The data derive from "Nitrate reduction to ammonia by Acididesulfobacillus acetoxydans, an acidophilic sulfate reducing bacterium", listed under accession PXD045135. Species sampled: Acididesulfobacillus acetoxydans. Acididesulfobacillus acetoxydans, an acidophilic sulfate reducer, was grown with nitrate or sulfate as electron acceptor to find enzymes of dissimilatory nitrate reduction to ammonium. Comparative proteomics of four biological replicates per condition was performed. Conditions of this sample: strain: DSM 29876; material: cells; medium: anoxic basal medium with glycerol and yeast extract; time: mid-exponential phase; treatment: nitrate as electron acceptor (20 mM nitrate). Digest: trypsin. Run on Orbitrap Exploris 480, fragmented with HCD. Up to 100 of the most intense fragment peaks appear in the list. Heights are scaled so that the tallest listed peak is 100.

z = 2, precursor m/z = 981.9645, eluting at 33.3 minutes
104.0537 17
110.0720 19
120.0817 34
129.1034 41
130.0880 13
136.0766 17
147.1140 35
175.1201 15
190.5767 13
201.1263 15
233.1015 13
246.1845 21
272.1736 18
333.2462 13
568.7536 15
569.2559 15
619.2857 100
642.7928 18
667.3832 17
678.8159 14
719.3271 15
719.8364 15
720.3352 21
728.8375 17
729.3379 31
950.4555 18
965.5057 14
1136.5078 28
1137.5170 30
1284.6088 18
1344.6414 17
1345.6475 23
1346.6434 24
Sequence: RFEADPAYADFATMMVK
Conf.: fairly high
Chemical formula: C88H131N21O26S2
Intensity explained: 63%
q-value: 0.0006
Organism: Acididesulfobacillus acetoxydans
Residues whose order the peaks leave open: R1-D5, P6-Y8, A9-D10, F11-M15
Fragment matches:
  147.1140 y1
  246.1845 y2
  1344.6414 y12
  619.2857 b5
  950.4555 b8
  1136.5078 b10
  568.7536 b10(2+)
  129.1034 y1-H2O
  130.0880 y1-NH3
  719.3271 b13-H2O(2+)
  104.0537 M immonium
  120.0817 F immonium
  136.0766 Y immonium
  569.2559 b10(2+) 13C
  1137.5170 b10 13C
  1345.6475 y12 13C
  1346.6434 y12 13C2